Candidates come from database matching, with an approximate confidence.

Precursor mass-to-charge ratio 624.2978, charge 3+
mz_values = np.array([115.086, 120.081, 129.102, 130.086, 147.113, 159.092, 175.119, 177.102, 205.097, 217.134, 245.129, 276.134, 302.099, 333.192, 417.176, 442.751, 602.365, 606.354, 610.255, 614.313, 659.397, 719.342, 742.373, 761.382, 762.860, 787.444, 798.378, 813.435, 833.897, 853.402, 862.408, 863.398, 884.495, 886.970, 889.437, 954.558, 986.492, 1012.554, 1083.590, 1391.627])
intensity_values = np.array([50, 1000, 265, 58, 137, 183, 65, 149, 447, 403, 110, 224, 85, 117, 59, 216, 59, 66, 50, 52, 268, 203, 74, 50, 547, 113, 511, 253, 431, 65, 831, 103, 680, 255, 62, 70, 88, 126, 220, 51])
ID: FGAASGGIREDSICSSWK [90%]
Mods: none; Precursor mass error: +1.9 ppm; Cleavages seen: 7 of 17; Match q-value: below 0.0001; Species: Akkermansia muciniphila; Precursor neutral mass: 1869.872 Da; Order taken from the database: G6-S16
Fragment annotation: 120.081 (imm(F)) | 129.102 (y1-H2O) | 130.086 (y1-NH3) | 147.113 (y1) | 159.092 (imm(W)) | 177.102 (a2) | 205.097 (b2) | 245.129 (y4-H2O++) | 276.134 (b3) | 333.192 (y2) | 719.342 (y13++) | 762.860 (y14++) | 798.378 (y15++) | 833.897 (y16++) | 853.402 (y17-H2O++) | 862.408 (y17++)

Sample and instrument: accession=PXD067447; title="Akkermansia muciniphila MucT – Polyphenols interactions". The sample was taken from Akkermansia muciniphila ATCC BAA-835. The sample: strain: MucT (ATCC BAA-835); material: cells; medium: basal medium; treatment: vehicle control; time: 12 h. Protease used: trypsin. Instrument used: Orbitrap Exploris 480. Fragmentation used: HCD.